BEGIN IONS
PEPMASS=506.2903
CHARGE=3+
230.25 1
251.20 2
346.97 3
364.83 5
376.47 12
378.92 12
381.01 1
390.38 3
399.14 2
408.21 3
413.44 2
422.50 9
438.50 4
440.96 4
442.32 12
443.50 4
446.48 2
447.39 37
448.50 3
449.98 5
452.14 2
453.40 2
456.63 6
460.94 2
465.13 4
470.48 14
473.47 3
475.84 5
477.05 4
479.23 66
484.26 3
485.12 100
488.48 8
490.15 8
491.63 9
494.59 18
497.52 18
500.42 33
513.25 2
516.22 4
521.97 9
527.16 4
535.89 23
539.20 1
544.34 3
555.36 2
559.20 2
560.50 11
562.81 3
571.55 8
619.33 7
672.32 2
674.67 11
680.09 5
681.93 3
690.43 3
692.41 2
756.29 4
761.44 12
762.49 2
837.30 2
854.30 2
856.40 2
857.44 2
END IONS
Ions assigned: 479.23 [b6(2+)] | 447.39 [y2] | 500.42 [precursor-H2O(3+)] | 535.89 [b7(2+)] | 497.52 [y7-H2O(2+)] | 470.48 [b6-H2O(2+)] | 376.47 [y1] | 761.44 [y5] | 378.92 [b4(2+)] | 674.67 [y4] | 560.50 [y3] | 422.50 [b5(2+)] | 571.55 [b8(2+)] | 619.33 [b3] | 449.98 [y6(2+)] | 448.50 [y2 iso1] | 762.49 [y5 iso1]
Call: [+229.1629]-M[+15.9949]EIHSNLAK[+229.1629] - 0.99
PTMs: a TMT 6/10/11-plex tag on the N-terminus, oxidation on M1 and a TMT 6/10/11-plex tag on K9
Molecular formula: C60[13C]8H115N15[15N]2O19S
Bond coverage: 6 of 8
Taxon: Saccharomyces cerevisiae
Residues whose order the peaks leave open: M1-I3

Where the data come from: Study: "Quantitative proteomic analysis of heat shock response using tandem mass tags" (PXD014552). Species of origin: Saccharomyces cerevisiae. Reduction (TCEP), alkylation (iodoacetamide), chloroform-methanol cleanup, trypsin digestion, Sep-Pak desalting, TMT 2-plex labelling, basic-pH C18 fractionation into super-fractions, nano-LC C18 on Orbitrap Fusion/Lumos with CID MS2 ion trap and SPS-HCD MS3 (multinotch). Recorded for this sample: run type: fraction series; method: TMT 2-plex, multinotch SPS-MS3, Orbitrap Fusion; fraction: fraction 17. Low-resolution MS/MS; allow 0.5 m/z on fragment masses.